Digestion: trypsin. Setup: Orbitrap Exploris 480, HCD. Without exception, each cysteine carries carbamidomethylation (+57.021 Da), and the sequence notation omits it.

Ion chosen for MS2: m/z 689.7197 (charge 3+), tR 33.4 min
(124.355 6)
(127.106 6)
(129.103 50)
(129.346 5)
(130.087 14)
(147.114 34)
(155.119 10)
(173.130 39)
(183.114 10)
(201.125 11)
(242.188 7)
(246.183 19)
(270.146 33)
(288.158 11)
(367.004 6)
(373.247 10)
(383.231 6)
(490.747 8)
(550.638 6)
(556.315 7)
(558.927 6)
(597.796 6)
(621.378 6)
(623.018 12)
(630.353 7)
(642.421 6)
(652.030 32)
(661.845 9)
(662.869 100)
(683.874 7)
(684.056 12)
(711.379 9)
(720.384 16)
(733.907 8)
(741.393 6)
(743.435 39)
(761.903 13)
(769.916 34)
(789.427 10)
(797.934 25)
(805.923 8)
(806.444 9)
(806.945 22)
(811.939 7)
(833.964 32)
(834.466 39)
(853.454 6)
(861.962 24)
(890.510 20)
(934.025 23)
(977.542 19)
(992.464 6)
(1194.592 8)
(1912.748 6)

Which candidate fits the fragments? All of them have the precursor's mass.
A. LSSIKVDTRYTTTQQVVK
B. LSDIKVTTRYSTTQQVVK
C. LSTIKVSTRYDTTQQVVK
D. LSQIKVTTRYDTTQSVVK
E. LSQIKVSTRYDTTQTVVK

Option A. Matching b and y ions: 16 for A, 10 for B, 10 for C, 7 for D and 7 for E.

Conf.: 99%
Assigned peaks: y1-H2O 129.103 | y1-NH3 130.087 | y1 147.114 | y3^2+ 173.130 | b2-H2O 183.114 | b2 201.125 | int. IK 242.188 | y2 246.183 | b3-H2O 270.146 | b3 288.158 | b4-H2O 383.231 | y16^3+ 623.018 | y17^3+ 652.030 | y11^2+ 662.869 | parent-NH3^3+ 684.056 | y12-H2O^2+ 711.379 | y12^2+ 720.384 | b13^2+ 733.907 | b7 743.435 | y13^2+ 769.916 | b14^2+ 797.934 | y14^2+ 833.964 | y14^2+ 13C 834.466 | b15-NH3^2+ 853.454 | b15^2+ 861.962 | y15^2+ 890.510 | y16^2+ 934.025 | y17^2+ 977.542